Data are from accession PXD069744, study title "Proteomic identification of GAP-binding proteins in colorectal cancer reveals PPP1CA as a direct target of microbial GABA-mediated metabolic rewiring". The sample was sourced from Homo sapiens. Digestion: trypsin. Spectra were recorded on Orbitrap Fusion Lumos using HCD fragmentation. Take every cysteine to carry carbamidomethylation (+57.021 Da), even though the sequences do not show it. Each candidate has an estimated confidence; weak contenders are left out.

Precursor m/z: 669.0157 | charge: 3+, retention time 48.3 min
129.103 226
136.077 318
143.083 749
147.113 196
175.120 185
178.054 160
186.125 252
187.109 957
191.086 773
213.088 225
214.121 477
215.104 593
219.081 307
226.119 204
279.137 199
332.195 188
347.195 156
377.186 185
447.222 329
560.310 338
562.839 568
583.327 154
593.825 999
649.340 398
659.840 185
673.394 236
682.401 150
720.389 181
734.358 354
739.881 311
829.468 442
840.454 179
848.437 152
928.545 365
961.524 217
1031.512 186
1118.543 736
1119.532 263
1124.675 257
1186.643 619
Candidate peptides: {"DVVNVYEPQLQHHVAQ[Deamidated]K": "near certain"}
Modifications: deamidation on Q16 | Calculated monoisotopic mass: 2004.0065 Da | Error: +9.4 ppm | Bonds covered: 9 of 16 | Source protein: UDP-N-acetylhexosamine pyrophosphorylase (UAP1, Q16222) | Residues: 340-356 | Observed mass: 2004.025 Da
Identified fragments: y1-H2O+ at 129.10, imm. Y at 136.08, y1+ at 147.11, a2+ at 187.11, b2+ at 215.10, y3+ at 347.20, int. NVY at 377.19, y5+ at 583.33, y10++ at 593.83, y11-H2O++ at 649.34, y6+ at 720.39, y12++ at 739.88, y7+ at 848.44, y8+ at 961.52, y10+ at 1186.64